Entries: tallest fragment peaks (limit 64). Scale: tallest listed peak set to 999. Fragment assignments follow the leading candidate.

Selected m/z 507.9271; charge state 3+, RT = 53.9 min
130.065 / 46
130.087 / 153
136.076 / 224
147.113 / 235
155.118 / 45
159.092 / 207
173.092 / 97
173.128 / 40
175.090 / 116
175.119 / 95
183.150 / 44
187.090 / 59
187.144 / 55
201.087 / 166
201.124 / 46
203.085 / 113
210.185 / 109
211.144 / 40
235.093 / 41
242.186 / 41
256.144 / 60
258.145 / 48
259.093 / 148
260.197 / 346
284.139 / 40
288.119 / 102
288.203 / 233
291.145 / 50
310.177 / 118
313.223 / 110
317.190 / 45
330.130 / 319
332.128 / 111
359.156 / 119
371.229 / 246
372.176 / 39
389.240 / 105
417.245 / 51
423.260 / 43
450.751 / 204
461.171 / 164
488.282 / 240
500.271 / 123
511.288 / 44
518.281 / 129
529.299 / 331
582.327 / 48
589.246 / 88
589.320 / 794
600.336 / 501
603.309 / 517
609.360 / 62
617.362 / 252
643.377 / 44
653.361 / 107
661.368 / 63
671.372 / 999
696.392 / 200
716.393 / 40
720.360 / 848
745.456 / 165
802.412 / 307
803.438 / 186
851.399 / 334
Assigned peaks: y1-NH3 (130.087), y1 (147.113), internal-AE-CO (173.092), internal-AM-CO (175.090), internal-AE (201.087), internal-AM (203.085), y2-H2O (242.186), b5-H2O 2+ (256.144), internal-EE (259.093), y2 (260.197), internal-TDA (288.119), b3 (313.223), internal-AEE (330.130), internal-MAE (332.128), internal-TDAA (359.156), y3-H2O (371.229), internal-EEL (372.176), y3 (389.240), internal-MAEE (461.171), y4-H2O (500.271), b5-H2O (511.288), y4 (518.281), b5 (529.299), b6-H2O (582.327), y5 (589.320), b6 (600.336), a7 (643.377), b7-H2O (653.361), b7 (671.372), y6 (720.360), b8 (802.412), y7 (851.399)
Shortlist:
* KAITDAAMMAEELK [99%]
Elemental formula: C64H112N16O22S2
Calculated monoisotopic mass: 1520.7579 Da
Mass error: +1.1 ppm
Matched intensity: 67%
Residues whose order the peaks leave open: K1-I3, T4-D5

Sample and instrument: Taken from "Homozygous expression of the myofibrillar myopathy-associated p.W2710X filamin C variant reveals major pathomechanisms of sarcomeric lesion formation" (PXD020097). The sample under study is from Mus musculus. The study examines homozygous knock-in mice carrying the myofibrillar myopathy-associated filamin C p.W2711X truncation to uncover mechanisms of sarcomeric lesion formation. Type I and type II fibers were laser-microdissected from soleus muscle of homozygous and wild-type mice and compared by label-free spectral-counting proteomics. The proteins were cleaved with trypsin. Data were collected on Q Exactive.